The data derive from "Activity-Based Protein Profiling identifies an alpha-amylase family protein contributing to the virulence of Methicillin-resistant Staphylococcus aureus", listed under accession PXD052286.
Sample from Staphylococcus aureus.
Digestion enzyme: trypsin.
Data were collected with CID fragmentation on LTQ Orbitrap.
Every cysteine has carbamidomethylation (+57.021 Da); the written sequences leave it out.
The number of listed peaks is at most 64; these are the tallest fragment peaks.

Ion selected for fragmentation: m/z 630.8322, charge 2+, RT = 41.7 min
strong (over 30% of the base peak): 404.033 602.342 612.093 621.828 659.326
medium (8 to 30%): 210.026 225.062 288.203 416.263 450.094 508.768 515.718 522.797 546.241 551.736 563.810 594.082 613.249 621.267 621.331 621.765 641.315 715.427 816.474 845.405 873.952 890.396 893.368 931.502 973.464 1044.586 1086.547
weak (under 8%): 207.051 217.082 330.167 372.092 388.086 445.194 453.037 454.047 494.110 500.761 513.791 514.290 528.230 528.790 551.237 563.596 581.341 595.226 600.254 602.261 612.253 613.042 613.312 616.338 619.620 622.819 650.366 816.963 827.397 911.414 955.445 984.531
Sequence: SELDTLWQLR
Match confidence: 0.99
Next best: nothing close
Calculated mass: 1259.6510 Da
Precursor error: -0.9 ppm
Backbone bonds with an ion: 8 of 9
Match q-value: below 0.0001
Measured neutral mass: 1259.650 Da
Residues the ladder does not order: S1-E2
What each peak is:
m/z 217.082: b2
m/z 288.203: y2
m/z 330.167: b3
m/z 416.263: y3
m/z 445.194: b4
m/z 513.791: y8-H2O^2
m/z 522.797: y8^2
m/z 528.230: b5-H2O
m/z 546.241: b5
m/z 602.342: y4
m/z 621.828: prec-H2O^2
m/z 641.315: b6-H2O
m/z 659.326: b6
m/z 715.427: y5
m/z 816.474: y6
m/z 827.397: b7-H2O
m/z 845.405: b7
m/z 931.502: y7
m/z 955.445: b8-H2O
m/z 973.464: b8
m/z 1044.586: y8
m/z 1086.547: b9